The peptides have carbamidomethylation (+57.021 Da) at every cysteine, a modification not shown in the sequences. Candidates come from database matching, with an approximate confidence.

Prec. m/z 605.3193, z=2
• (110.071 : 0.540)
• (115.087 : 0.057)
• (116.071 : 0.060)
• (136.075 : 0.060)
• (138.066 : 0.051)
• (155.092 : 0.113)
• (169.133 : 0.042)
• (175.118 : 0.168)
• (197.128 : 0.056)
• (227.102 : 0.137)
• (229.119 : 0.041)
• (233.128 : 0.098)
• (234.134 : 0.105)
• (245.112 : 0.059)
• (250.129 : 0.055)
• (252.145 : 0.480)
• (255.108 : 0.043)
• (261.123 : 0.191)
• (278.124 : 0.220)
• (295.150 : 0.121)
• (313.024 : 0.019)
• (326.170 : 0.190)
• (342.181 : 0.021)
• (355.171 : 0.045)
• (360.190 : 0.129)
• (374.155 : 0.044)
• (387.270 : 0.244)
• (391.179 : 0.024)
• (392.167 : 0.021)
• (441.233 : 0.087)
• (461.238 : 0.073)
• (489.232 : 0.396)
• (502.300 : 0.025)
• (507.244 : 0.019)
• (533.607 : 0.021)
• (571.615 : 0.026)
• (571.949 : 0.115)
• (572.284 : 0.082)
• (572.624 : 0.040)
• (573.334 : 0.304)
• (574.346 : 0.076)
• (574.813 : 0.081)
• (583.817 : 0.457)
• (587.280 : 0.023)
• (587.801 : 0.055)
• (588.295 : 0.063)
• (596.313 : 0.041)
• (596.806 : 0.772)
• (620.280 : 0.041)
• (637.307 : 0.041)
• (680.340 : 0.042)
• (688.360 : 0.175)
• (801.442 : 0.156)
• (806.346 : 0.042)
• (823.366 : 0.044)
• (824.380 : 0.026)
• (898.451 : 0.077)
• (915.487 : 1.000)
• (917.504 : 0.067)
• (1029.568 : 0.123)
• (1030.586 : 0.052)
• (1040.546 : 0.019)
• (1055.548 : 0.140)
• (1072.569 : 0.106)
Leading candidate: HR[Deamidated]NLDADLVR (99%)
Chemical formula: C50H84N18O17
Error: -1.8 ppm
Bond coverage: 8 of 9
Source protein: Putative RNA-binding protein 15B (RBM15B, Q8NDT2)
Protein positions: 520-529
Taxon: Homo sapiens
Neutral mass: 1208.624 Da
Residues whose order the peaks leave open: L8-V9
Annotated peaks: 175.118 is y1 | 387.270 is y3 | 502.300 is y4 | 573.334 is y5 | 688.360 is y6 | 801.442 is y7 | 915.487 is y8 | 1072.569 is y9 | 295.150 is b2 | 637.307 is b5 | 823.366 is b7 | 898.451 is y8-NH3 | 1055.548 is y9-NH3 | 278.124 is b2-NH3 | 391.179 is b3-H2O | 392.167 is b3-NH3 | 620.280 is b5-NH3 | 806.346 is b7-NH3 | 596.313 is parent-H2O^2+ | 596.806 is parent-NH3^2+ | 229.119 is internal-LD | 110.071 is Imm-H

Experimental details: Sample origin: Homo sapiens. Peptides were produced with trypsin as the protease. How were the ions fragmented? By HCD.